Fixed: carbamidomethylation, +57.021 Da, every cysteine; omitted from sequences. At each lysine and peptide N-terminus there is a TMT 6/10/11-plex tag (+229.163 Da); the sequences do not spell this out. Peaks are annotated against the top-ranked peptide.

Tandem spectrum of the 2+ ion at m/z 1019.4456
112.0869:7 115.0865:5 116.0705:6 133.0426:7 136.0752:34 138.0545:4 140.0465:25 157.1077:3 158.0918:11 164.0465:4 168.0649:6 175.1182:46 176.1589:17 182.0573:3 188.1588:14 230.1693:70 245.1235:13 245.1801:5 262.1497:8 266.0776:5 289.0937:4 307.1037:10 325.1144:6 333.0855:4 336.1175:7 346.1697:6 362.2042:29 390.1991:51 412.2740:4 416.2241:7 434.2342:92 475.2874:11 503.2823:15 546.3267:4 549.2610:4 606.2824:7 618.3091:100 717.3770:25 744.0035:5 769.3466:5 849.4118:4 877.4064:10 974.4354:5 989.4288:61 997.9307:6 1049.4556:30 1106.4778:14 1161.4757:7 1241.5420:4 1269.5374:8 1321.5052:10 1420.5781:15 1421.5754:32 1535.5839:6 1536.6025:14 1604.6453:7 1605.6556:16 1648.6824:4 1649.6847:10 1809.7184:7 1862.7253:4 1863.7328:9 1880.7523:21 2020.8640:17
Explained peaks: Imm-R-NH3 (112.0869), Imm-C(cam) (133.0426), Imm-Y (136.0752), y1-H2O (157.1077), y1-NH3 (158.0918), y1 (175.1182), tag ion (230.1693), y2-NH3 (245.1235), y2 (262.1497), int CGD (333.0855), int DGY (336.1175), y3-NH3 (346.1697), a1 (362.2042), b1 (390.1991), y4-H2O (416.2241), y4 (434.2342), a2 (475.2874), b2 (503.2823), y5 (549.2610), y6 (606.2824), b3 (618.3091), b4 (717.3770), y7 (769.3466), a5 (849.4118), b5 (877.4064), y9 (989.4288), b7 (1049.4556), b8 (1106.4778), y11 (1161.4757), a9 (1241.5420), b9 (1269.5374), y12 (1321.5052), y13 (1420.5781), b12 (1604.6453), y15 (1648.6824)
Shortlist:
  CLDVCGDGYYGDATSR 99%
PTMs: only the fixed ones; Molecular formula: C81[13C]4H129N22[15N]O31S2; Calculated mass: 2036.8771 Da; Mass error: -0.2 ppm; Matched intensity: 73%; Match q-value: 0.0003; Organism: Nematostella vectensis; Measured neutral mass: 2036.877 Da; Residues the ladder does not order: G6-D7, A13-T14

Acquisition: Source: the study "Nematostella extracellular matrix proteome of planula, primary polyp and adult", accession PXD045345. The sample was obtained from Nematostella vectensis. Conditions of this sample: material: decellularized mesoglea (extracellular matrix). Peptides were produced with trypsin as the protease. The measurements were made on Q Exactive.